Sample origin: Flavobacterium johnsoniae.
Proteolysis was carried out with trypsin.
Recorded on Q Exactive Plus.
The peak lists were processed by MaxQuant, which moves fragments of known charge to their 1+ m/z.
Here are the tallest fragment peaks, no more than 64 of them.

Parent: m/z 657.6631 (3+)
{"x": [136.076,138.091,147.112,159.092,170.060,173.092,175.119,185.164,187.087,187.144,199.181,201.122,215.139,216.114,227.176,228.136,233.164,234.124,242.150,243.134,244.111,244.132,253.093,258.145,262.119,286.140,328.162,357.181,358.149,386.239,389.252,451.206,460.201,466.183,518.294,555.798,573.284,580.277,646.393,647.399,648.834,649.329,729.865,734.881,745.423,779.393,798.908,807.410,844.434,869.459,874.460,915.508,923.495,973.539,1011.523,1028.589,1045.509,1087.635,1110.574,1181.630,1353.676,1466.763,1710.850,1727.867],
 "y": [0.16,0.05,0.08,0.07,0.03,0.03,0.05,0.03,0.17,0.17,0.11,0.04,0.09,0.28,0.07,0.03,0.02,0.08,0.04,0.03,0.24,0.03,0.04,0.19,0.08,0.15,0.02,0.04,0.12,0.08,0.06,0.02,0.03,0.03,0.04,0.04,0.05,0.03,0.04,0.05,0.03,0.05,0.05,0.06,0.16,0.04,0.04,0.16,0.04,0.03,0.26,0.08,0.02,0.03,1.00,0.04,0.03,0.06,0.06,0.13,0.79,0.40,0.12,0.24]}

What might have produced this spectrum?
* GWNFLGDAVHENLELTR | 0.99

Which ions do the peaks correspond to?
1011.523 is y8 | 1353.676 is y12 | 1466.763 is y13 | 216.114 is a2 | 874.460 is y7 | 1727.867 is y15 | 244.111 is b2 | 187.144 is internal LT-28 | 807.410 is y14(2+) | 745.423 is y6 | 286.140 is internal LGD | 1181.630 is y10 | 358.149 is b3 | 1710.850 is y15-17 | 215.139 is internal LT | 234.124 is internal NF-28 | 262.119 is internal NF | 159.092 is imm. W | 1110.574 is y9 | 389.252 is y3 | 175.119 is y1 | 518.294 is y4 | 798.908 is y14-17(2+) | 555.798 is y9(2+) | 243.134 is internal LE | 648.834 is y11(2+) | 228.136 is internal NL

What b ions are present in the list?
b2 and b3.

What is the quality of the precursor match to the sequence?
Theory gives m/z 657.6622; the error is then +1.4 ppm.

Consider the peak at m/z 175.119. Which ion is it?
The signal at m/z 175.119 corresponds to y1, namely the last residue (R), charge 1+.